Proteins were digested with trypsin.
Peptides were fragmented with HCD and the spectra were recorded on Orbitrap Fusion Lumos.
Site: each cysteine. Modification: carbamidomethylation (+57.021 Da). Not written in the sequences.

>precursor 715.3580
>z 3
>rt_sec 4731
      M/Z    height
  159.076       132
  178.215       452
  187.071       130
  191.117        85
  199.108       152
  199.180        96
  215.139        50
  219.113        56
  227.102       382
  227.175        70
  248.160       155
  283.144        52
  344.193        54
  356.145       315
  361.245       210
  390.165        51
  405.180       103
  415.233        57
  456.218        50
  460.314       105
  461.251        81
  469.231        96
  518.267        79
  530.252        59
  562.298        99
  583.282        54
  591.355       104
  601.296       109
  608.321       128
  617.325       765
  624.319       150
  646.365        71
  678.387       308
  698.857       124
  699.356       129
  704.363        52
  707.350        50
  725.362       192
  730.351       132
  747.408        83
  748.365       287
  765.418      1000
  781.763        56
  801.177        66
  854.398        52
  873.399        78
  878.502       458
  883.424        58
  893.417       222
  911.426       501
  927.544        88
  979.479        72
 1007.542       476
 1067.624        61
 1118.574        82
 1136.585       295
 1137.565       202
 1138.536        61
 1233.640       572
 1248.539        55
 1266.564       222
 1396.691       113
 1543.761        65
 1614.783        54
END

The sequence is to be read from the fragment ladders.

Neutral precursor mass: 2143.052 Da, from m/z 715.3580 at charge 3+.

y ladder, starting at 19.018 for water plus a proton, read from the C-terminus:
y2 248.160: +229.142 = maybe K + T; order not shown
y3 361.245: +113.085 = L/I
y4 460.314: +99.069 = V
y5 591.355: +131.041 = M
y6 678.387: +87.032 = S
y7 765.418: +87.031 = S
y8 878.502: +113.084 = L/I
y9 1007.542: +129.040 = E
y10 1136.585: +129.043 = E
y11 1233.640: +97.055 = P
y12 1396.691: +163.051 = Y
y13 1543.761: +147.070 = F
End of the y ladder to MH+: 600.30 = an unresolved gap

b ladder, starting at 1.007 for a proton, read from the N-terminus:
b? 187.071: +186.064 = maybe W, or A + D, or E + G; order not shown
b? 530.252: +343.181 = an unresolved gap
b? 601.296: +71.044 = A
b? 748.365: +147.069 = F
b? 911.426: +163.061 = Y
b? 1266.564: +355.138 = an unresolved gap

Together the steps give [186.064 Da][343.181 Da]AFYPEELSSMVL[229.142 Da], with each open stretch written as its mass. L = Leu or Ile.

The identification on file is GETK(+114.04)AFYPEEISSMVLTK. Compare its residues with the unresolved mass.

The gap of 186.064 is GE, calculated 186.064.
The gap of 343.181 is TK(+114.04), calculated 343.186.
The gap of 229.142 is TK, calculated 229.143.
Its calculated mass is 2143.051 Da, and the precursor gives 2143.052.

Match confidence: 99%
Peak annotations:
| m/z | ion |
|---|---|
| 765.418 | y7 |
| 617.325 | y11^2 |
| 1233.640 | y11 |
| 911.426 | b7 |
| 1007.542 | y9 |
| 878.502 | y8 |
| 227.102 | int. PE |
| 356.145 | int. PEE |
| 678.387 | y6 |
| 1136.585 | y10 |
| 748.365 | b6 |
| 893.417 | b7-H2O |
| 1266.564 | b10 |
| 361.245 | y3 |
| 248.160 | y2 |
| 199.108 | int. PE-CO |
| 624.319 | int. K(+114.04)AFY |
| 730.351 | b6-H2O |
| 159.076 | a2 |
| 187.071 | b2 |
| 699.356 | y12^2+i |
| 608.321 | y11-H2O^2 |
| 698.857 | y12^2 |
| 1396.691 | y12 |
| 601.296 | b5 |
| 460.314 | y4 |
| 591.355 | y5 |
| 405.180 | int. SSMV |
| 562.298 | int. TK(+114.04)AF |
| 469.231 | int. PEEI |
| 191.117 | int. AF-CO |
| 747.408 | y7-H2O |
| 1118.574 | y10-H2O |
| 461.251 | int. K(+114.04)AF |
| 1543.761 | y13 |
| 530.252 | b4 |
| 415.233 | int. TK(+114.04)A |
| 219.113 | int. AF |
| 583.282 | b5-H2O |
| 344.193 | int. TK(+114.04) |
| 390.165 | int. YPE |
| 215.139 | int. LT |
| 456.218 | b7^2 |